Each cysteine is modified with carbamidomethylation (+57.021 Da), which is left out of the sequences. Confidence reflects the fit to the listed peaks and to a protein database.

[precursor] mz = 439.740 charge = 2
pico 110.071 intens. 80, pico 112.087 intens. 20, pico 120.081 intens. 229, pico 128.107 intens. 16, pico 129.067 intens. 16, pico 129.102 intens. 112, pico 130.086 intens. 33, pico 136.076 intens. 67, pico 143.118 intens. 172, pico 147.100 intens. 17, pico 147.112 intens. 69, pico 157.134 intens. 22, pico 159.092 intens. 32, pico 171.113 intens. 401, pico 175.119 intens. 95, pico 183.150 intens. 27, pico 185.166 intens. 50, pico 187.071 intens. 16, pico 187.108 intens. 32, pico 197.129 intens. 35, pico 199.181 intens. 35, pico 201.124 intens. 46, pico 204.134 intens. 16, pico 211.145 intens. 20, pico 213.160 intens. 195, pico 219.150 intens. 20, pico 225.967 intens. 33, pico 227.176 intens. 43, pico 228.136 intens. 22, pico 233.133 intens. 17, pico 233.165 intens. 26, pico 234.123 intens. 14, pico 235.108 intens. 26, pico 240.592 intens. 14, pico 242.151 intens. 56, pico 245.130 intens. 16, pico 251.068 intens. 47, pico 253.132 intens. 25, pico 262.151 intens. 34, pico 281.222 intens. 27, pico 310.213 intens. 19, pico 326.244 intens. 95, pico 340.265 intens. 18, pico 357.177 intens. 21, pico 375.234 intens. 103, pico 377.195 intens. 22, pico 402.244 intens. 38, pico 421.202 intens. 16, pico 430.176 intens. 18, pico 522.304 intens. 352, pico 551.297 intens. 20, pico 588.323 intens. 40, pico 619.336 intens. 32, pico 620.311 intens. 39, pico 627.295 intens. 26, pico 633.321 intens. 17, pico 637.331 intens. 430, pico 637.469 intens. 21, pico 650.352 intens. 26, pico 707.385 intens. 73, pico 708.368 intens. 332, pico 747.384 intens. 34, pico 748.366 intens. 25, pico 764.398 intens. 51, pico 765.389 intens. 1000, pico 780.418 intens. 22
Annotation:
112.087	imm R-17
120.081	imm F
129.067	internal-GA
143.118	a2
171.113	b2
175.119	y1
187.071	internal-AN(deam)
201.124	internal-LS
242.151	b3
262.151	y2
357.177	b4
375.234	y3
522.304	y4
637.331	y5
708.368	y6
747.384	y7-18
748.366	y7-17
765.389	y7
Candidate: IGAN(deam)FLSR
How sure: almost certain
Elemental formula: C39H63N11O12
Theoretical neutral mass: 877.4658 Da

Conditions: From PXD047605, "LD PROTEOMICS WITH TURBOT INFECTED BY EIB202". Species: Scophthalmus maximus. Conditions of this sample: material: liver lipid droplets; time: 48 hours post-injection; treatment: PBS injection (control). Protein digestion was performed with trypsin. Fragmentation was carried out by HCD, with Q Exactive HF as the instrument.